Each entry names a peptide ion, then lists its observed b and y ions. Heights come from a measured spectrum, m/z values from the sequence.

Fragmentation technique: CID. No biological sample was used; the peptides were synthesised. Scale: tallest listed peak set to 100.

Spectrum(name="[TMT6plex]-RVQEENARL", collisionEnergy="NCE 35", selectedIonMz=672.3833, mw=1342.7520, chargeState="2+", peaks={386.271: (8, "b1"), 473.283: (20, "y4"), 493.267: (4, "b6(2+)"), 528.785: (4, "b7(2+)"), 602.326: (24, "y5"), 606.836: (100, "b8(2+)"), 613.398: (4, "b3"), 742.441: (24, "b4"), 871.484: (20, "b5"), 958.495: (20, "y8"), 985.526: (4, "b6"), 1056.564: (4, "b7")})

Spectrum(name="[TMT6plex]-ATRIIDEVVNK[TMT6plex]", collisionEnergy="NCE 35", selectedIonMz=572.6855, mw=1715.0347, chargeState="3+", peaks={279.682: (3, "b3(2+)"), 301.207: (1, "b1"), 336.224: (2, "b4(2+)"), 376.276: (9, "y1"), 392.766: (2, "b5(2+)"), 402.255: (1, "b2"), 450.279: (100, "b6(2+)"), 490.319: (17, "y2"), 514.801: (26, "b7(2+)"), 558.356: (6, "b3"), 564.335: (10, "b8(2+)"), 589.387: (11, "y3"), 613.869: (11, "b9(2+)"), 670.890: (4, "b10(2+)"), 671.440: (8, "b4"), 688.456: (12, "y4"), 708.425: (2, "y10(2+)"), 784.524: (1, "b5"), 817.498: (34, "y5"), 899.551: (2, "b6"), 932.525: (2, "y6"), 1028.594: (1, "b7"), 1127.662: (2, "b8"), 1226.731: (1, "b9")})

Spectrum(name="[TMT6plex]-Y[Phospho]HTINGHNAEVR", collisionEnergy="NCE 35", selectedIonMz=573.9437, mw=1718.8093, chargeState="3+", peaks={175.119: (9, "y1"), 274.187: (86, "y2"), 294.659: (2, "y5(2+)"), 305.633: (7, "b2(2+)"), 356.157: (10, "b3(2+)"), 363.188: (32, "y6(2+)"), 391.699: (15, "y7(2+)"), 403.230: (13, "y3"), 412.699: (8, "b4(2+)"), 448.720: (48, "y8(2+)"), 469.720: (25, "b5(2+)"), 473.200: (13, "b1"), 474.267: (19, "y4"), 498.231: (24, "b6(2+)"), 505.262: (17, "y9(2+)"), 555.786: (55, "y10(2+)"), 566.761: (9, "b7(2+)"), 588.310: (42, "y5"), 610.259: (22, "b2"), 623.782: (18, "b8(2+)"), 624.316: (11, "y11(2+)"), 659.301: (18, "b9(2+)"), 711.306: (8, "b3"), 723.822: (100, "b10(2+)"), 725.369: (18, "y6"), 773.356: (29, "b11(2+)"), 782.390: (40, "y7"), 824.391: (13, "b4"), 896.433: (33, "y8"), 938.433: (9, "b5"), 995.455: (7, "b6")})

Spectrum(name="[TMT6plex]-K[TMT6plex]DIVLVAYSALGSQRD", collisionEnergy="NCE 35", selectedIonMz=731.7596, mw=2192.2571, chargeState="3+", peaks={290.146: (1, "y2"), 294.218: (1, "b1(2+)"), 351.731: (38, "b2(2+)"), 408.273: (15, "b3(2+)"), 418.204: (2, "y3"), 457.807: (40, "b4(2+)"), 505.237: (9, "y4"), 514.349: (90, "b5(2+)"), 562.258: (35, "y5"), 563.884: (88, "b6(2+)"), 599.402: (100, "b7(2+)"), 640.336: (1, "y12(2+)"), 675.342: (22, "y6"), 680.934: (34, "b8(2+)"), 702.455: (5, "b2"), 746.379: (17, "y7"), 759.968: (15, "b10(2+)"), 815.539: (5, "b3"), 816.510: (23, "b11(2+)"), 833.411: (32, "y8"), 845.021: (15, "b12(2+)"), 888.537: (3, "b13(2+)"), 914.608: (4, "b4"), 952.567: (4, "b14(2+)"), 996.474: (33, "y9"), 1027.692: (4, "b5"), 1067.512: (29, "y10"), 1126.760: (4, "b6"), 1166.580: (12, "y11"), 1197.797: (3, "b7"), 1279.664: (7, "y12"), 1378.733: (3, "y13"), 1491.817: (5, "y14")})

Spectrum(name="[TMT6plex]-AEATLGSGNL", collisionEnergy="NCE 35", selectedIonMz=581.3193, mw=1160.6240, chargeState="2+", peaks={246.145: (9, "y2"), 301.207: (2, "b1"), 303.166: (11, "y3"), 390.198: (12, "y4"), 430.250: (93, "b2"), 447.220: (45, "y5"), 501.287: (32, "b3"), 560.304: (27, "y6"), 602.335: (41, "b4"), 661.352: (9, "y7"), 715.419: (100, "b5"), 732.389: (3, "y8"), 772.440: (37, "b6"), 859.472: (32, "b7"), 861.431: (2, "y9"), 916.494: (26, "b8"), 1030.537: (6, "b9")})